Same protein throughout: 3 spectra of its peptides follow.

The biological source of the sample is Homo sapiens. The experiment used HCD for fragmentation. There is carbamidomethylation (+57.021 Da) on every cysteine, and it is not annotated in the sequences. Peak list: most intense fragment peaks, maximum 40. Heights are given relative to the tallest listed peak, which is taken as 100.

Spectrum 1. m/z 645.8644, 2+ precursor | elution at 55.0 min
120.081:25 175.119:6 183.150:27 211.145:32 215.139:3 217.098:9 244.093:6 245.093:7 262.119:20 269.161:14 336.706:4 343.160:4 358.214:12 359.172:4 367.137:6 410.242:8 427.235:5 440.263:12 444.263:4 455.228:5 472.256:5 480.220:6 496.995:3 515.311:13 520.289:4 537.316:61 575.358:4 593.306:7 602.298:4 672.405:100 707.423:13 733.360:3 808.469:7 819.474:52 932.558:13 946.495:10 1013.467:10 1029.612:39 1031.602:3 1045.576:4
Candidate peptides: {"FNPLFPSVTLR": "high, 99%"}
Assignments:
120.081 25 immonium F
175.119 6 y1
183.150 27 internal PL-CO
211.145 32 internal PL
215.139 3 internal TL
217.098 9 ?
244.093 6 ?
245.093 7 b2-NH3
262.119 20 b2
269.161 14 ?
336.706 4 y6^2
343.160 4 ?
358.214 12 internal PLF
359.172 4 b3
367.137 6 ?
410.242 8 y7^2
427.235 5 ?
440.263 12 ?
444.263 4 a4
455.228 5 b4-NH3
472.256 5 b4
480.220 6 ?
496.995 3 ?
515.311 13 y9^2
520.289 4 ?
537.316 61 ?
575.358 4 y5
593.306 7 ?
602.298 4 b5-NH3
672.405 100 y6
707.423 13 ?
733.360 3 ?
808.469 7 ?
819.474 52 y7
932.558 13 y8
946.495 10 ?
1013.467 10 ?
1029.612 39 y9
1031.602 3 ?
1045.576 4 ?

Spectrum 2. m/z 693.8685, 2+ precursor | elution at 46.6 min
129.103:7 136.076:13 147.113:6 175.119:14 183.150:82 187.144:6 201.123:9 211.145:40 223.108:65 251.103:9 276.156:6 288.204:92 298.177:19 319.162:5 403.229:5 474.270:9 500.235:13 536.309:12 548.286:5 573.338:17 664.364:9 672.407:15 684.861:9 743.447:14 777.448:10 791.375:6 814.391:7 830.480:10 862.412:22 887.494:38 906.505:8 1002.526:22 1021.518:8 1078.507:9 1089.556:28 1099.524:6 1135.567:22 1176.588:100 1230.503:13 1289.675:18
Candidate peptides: {"PLSSDGSAVVADLR": "high, 99%"}
Assignments:
129.103 7 ?
136.076 13 ?
147.113 6 ?
175.119 14 y1
183.150 82 a2
187.144 6 ?
201.123 9 internal LS
211.145 40 b2
223.108 65 ?
251.103 9 ?
276.156 6 ?
288.204 92 y2
298.177 19 b3
319.162 5 ?
403.229 5 y3
474.270 9 y4
500.235 13 b5
536.309 12 ?
548.286 5 ?
573.338 17 y5
664.364 9 ?
672.407 15 y6
684.861 9 precursor-H2O^2
743.447 14 y7
777.448 10 ?
791.375 6 ?
814.391 7 b9
830.480 10 y8
862.412 22 ?
887.494 38 y9
906.505 8 ?
1002.526 22 y10
1021.518 8 ?
1078.507 9 ?
1089.556 28 y11
1099.524 6 b12
1135.567 22 ?
1176.588 100 y12
1230.503 13 ?
1289.675 18 y13

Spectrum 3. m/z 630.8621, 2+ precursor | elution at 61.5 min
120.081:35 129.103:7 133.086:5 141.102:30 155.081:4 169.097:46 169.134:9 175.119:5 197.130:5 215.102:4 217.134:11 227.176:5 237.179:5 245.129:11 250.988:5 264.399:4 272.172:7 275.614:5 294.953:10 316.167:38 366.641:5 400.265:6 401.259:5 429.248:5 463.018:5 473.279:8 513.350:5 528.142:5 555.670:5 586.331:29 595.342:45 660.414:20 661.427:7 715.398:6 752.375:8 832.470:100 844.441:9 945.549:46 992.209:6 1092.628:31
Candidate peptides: {"APFLGDFLKPR": "high, 99%"}
Assignments:
120.081 35 immonium F
129.103 7 ?
133.086 5 ?
141.102 30 a2
155.081 4 ?
169.097 46 b2
169.134 9 ?
175.119 5 y1
197.130 5 ?
215.102 4 ?
217.134 11 internal PF-CO
227.176 5 ?
237.179 5 ?
245.129 11 internal PF
250.988 5 ?
264.399 4 ?
272.172 7 y2
275.614 5 ?
294.953 10 ?
316.167 38 b3
366.641 5 ?
400.265 6 y3
401.259 5 a4
429.248 5 b4
463.018 5 ?
473.279 8 y8^2
513.350 5 y4
528.142 5 ?
555.670 5 ?
586.331 29 y10-H2O^2
595.342 45 y10^2
660.414 20 y5
661.427 7 ?
715.398 6 ?
752.375 8 ?
832.470 100 y7
844.441 9 ?
945.549 46 y8
992.209 6 ?
1092.628 31 y9

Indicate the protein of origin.
Small RNA 2'-O-methyltransferase (HENMT1, Q5T8I9).

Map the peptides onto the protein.
APFLGDFLKPR (92-102), FNPLFPSVTLR (167-177), PLSSDGSAVVADLR (371-384).

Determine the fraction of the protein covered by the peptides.
Sequence coverage is 9% (36 of 393 residues).